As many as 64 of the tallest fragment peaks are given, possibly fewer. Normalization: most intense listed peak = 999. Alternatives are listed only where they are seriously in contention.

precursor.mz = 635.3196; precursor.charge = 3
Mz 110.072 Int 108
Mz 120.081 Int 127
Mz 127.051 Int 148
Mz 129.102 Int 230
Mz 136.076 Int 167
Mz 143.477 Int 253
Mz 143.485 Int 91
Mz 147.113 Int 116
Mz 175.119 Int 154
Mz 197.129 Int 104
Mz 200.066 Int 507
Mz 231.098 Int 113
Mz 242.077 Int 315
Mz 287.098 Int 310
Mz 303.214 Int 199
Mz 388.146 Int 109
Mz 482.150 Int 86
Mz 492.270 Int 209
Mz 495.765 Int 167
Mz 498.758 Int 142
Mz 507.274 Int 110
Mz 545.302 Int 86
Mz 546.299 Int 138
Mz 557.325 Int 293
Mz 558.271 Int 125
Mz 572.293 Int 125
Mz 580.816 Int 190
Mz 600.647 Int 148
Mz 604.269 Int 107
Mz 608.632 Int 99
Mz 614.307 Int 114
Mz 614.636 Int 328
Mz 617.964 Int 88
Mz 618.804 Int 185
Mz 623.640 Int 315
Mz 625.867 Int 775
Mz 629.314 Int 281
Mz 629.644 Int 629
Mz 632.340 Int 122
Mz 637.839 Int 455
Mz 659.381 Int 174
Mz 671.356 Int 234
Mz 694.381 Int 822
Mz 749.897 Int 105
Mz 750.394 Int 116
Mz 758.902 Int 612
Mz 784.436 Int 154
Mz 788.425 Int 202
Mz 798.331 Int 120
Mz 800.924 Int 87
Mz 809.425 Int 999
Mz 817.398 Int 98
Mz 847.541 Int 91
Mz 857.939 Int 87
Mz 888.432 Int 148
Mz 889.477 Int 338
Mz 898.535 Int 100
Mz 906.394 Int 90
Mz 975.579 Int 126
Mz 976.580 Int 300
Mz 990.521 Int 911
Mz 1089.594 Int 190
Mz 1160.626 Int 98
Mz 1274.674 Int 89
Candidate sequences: {"D(cam)NTELNAVTTELQDRK": "toss-up, 45%", "(cam)-DNTELNAVTTELQDRK": "long shot, 25%"}
Observed mass: 1902.937 Da
Peak annotations (top candidate):
129.102	y1-18
147.113	y1
231.098	TE internal
287.098	b2
303.214	y2
388.146	b3
495.765	y8^2+
545.302	y9^2+
546.299	y4
580.816	y10^2+
629.314	precursor-18^3+
629.644	precursor-17^3+
637.839	y11^2+
659.381	y5
694.381	y12^2+
749.897	y13-18^2+
750.394	y13-17^2+
758.902	y13^2+
788.425	y6
798.331	b7-17
809.425	y14^2+
857.939	y15-17^2+
889.477	y7
990.521	y8
1089.594	y9
1160.626	y10
1274.674	y11

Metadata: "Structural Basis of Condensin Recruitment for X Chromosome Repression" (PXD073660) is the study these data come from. Material from Caenorhabditis elegans was analysed. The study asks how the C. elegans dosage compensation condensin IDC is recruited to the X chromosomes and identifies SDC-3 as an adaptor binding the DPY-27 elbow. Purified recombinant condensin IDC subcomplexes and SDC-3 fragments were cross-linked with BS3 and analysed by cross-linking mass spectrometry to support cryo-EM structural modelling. The sample: treatment: BS3 cross-linking; dose: 0.5 mM BS3; extract: in-gel trypsin digest of cross-linked bands. Proteolytic enzyme: trypsin. Acquisition instrument: Orbitrap Ascend.